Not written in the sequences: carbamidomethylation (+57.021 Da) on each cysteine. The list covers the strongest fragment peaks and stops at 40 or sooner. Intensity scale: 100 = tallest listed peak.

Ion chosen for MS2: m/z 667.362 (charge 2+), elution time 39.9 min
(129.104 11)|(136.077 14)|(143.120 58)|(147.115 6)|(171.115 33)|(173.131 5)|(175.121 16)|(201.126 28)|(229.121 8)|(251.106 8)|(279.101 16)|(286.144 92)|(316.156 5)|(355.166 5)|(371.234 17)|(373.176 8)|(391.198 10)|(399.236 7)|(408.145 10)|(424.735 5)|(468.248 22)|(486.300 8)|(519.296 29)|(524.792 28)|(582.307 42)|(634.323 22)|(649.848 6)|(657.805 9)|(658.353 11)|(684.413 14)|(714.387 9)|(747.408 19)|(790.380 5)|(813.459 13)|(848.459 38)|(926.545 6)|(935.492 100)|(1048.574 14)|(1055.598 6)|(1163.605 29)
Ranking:
#1 GIDISTLDKSER, probability 99%
Modified residues: none
Theoretical neutral mass: 1332.6885 Da
Share of listed intensity explained: 78%
Backbone bonds with an ion: 9 of 11
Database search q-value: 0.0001
Measured neutral mass: 1332.709 Da
Peak labels: y8 935.492 | b3 286.144 | a2 143.120 | y10^2 582.307 | y7 848.459 | b2 171.115 | y10 1163.605 | y4 519.296 | y9^2 524.792 | internal IS 201.126 | y5 634.323 | y8^2 468.248 | y6 747.408 | y1 175.121 | y9 1048.574 | precursor-H2O^2 658.353 | y3 391.198 | internal ID 229.121 | internal DIS 316.156 | internal IS-CO 173.131 | y7^2 424.735
Likely co-fragmented peptide: YDELVNNPEIK [z=2] - y1 147.115 | b2 279.101 | b3 408.145 | y4 486.300 | y6 714.387 | y7 813.459 | y8 926.545

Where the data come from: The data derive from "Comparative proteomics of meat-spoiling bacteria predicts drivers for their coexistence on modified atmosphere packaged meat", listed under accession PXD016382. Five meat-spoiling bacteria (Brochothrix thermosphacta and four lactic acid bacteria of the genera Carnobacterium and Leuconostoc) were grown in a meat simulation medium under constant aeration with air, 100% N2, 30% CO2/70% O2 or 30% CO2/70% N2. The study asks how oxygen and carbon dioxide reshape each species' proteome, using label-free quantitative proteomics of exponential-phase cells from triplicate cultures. Proteins were subjected to digestion with trypsin. Mass spectrometer Q Exactive HF-X, fragmentation HCD.